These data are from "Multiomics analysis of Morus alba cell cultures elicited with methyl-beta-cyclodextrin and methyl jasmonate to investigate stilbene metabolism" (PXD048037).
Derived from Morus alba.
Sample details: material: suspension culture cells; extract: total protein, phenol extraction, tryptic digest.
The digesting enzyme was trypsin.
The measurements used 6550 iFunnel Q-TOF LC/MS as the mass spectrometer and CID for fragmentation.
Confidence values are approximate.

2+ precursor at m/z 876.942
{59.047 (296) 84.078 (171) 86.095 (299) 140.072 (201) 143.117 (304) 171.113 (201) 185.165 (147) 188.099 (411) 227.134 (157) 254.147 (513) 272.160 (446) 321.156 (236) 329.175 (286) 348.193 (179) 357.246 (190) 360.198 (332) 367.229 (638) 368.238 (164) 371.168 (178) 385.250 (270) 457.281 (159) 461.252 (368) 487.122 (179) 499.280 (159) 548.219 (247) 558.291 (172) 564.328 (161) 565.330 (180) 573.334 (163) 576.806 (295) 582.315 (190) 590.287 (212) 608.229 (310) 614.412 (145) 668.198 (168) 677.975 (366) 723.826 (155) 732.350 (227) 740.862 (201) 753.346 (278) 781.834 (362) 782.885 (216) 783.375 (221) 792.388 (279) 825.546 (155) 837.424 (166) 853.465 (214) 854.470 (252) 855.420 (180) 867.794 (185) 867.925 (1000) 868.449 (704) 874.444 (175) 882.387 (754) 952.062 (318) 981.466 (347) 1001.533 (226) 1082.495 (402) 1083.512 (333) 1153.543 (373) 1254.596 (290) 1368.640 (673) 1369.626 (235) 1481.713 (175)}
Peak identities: {"y3": 360.198, "y4": 461.252, "y5": 590.287, "y6": 753.346, "y7": 882.387, "y8": 981.466, "y9": 1082.495, "y10": 1153.543, "y11": 1254.596, "y12": 1368.640, "y13": 1481.713, "b2": 171.113, "b3": 272.160, "b4": 385.250, "b5": 499.280, "y13-H2O^2": 732.350, "y14-H2O^2": 782.885, "y14-NH3^2": 783.375, "b3-H2O": 254.147, "b4-H2O": 367.229, "b6-H2O": 582.315, "b9-H2O": 853.465, "b9-NH3": 854.470, "a2": 143.117, "a4": 357.246, "parent-H2O^2": 867.925, "immonium L/I": 86.095}
Possible sequences:
1) GITINTATVEYETANR: confident
Monoisotopic mass: 1751.8690 Da
Cleavages seen: 12 of 15
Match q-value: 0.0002
From protein: Elongation factor Tu (L484_001831, W9S434)
Observed mass: 1751.869 Da
Order not fixed by the main ion series: G1-I2, A14-R16